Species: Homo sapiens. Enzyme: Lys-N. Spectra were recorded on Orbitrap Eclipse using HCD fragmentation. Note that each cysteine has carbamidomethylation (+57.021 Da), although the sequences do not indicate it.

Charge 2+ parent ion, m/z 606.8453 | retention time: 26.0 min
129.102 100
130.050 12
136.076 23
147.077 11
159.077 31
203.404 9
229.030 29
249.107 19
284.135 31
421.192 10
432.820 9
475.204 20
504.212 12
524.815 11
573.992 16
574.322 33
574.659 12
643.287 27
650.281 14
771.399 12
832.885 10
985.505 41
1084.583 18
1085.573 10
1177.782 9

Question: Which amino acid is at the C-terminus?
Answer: E (glutamate).

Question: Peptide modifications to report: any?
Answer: No, none to report.

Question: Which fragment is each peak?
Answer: 249.107: y2 | 475.204: y4 | 643.287: y6 | 771.399: y7 | 985.505: y9 | 1084.583: y10 | 130.050: y1-H2O | 524.815: b10-NH3++

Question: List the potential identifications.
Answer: KVTIKPAPETE [0.99]

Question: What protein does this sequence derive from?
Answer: Complement C3 (C3, P01024), residues 1364 to 1374.